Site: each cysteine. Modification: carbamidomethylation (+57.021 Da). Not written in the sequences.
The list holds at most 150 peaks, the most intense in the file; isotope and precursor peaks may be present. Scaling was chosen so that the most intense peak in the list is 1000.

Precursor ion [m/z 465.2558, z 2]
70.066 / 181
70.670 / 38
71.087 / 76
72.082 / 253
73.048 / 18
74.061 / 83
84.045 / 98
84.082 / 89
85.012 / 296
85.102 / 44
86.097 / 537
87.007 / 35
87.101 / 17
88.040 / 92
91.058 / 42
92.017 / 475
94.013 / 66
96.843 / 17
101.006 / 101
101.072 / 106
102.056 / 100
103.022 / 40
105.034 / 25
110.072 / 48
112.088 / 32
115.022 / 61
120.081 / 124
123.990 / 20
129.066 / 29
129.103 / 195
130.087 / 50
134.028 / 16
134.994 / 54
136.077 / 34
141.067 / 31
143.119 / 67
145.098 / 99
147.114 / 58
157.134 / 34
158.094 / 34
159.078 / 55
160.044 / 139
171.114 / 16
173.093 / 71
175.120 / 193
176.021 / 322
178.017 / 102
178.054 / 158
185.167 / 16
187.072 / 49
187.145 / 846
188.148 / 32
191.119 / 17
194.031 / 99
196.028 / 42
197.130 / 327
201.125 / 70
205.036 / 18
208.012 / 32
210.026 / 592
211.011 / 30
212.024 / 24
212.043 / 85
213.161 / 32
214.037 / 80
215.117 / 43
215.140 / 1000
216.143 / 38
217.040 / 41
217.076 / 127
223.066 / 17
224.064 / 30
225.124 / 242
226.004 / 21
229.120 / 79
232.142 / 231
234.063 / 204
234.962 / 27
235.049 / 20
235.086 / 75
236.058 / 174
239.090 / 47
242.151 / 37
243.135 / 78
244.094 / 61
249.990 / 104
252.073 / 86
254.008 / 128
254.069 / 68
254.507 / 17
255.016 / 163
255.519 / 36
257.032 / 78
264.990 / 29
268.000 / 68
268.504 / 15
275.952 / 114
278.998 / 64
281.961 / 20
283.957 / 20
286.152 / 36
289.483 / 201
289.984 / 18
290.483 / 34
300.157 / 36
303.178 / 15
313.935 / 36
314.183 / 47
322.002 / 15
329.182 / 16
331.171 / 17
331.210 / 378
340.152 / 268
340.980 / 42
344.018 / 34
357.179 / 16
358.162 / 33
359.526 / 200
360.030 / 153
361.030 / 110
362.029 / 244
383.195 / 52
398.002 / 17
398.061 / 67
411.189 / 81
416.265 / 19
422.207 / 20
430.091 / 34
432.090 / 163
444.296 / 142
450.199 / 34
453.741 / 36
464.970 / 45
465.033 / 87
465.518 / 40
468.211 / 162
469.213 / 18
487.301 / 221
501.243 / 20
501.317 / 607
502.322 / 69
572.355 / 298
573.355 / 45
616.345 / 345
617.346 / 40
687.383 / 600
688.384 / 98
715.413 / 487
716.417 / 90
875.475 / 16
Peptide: ELDAGIVGR
Estimated confidence: firm
Modifications: none | Elemental formula: C39H68N12O14 | Precursor mass error: -0.8 ppm | Share of listed intensity explained: 36% | Bond coverage: 7 of 8 | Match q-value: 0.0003 | Measured neutral mass: 928.497 Da
Matched peaks:
m/z 72.08: imm V
m/z 84.05: imm E-H2O
m/z 86.10: imm L/I
m/z 87.10: imm L/I iso1
m/z 88.04: imm D
m/z 102.06: a(1)+
m/z 112.09: imm R-NH3
m/z 158.09: y(1)-NH3+
m/z 175.12: y(1)+
m/z 215.12: y(2)-NH3+
m/z 215.14: a(2)+
m/z 216.14: a(2)+ iso1
m/z 225.12: b(2)-H2O+
m/z 232.14: y(2)+
m/z 242.15: internal-AGI
m/z 243.14: b(2)+
m/z 244.09: internal-DAG
m/z 300.16: internal-LDA
m/z 314.18: y(3)-NH3+
m/z 331.21: y(3)+
m/z 340.15: b(3)-H2O+
m/z 357.18: internal-LDAG
m/z 358.16: b(3)+
m/z 411.19: b(4)-H2O+
m/z 444.30: y(4)+
m/z 468.21: b(5)-H2O+
m/z 469.21: b(5)-H2O+ iso1
m/z 501.32: y(5)+
m/z 502.32: y(5)+ iso1
m/z 572.36: y(6)+
m/z 573.36: y(6)+ iso1
m/z 687.38: y(7)+
m/z 688.38: y(7)+ iso1

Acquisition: Proteins were cut into peptides with trypsin. MS used: Q Exactive.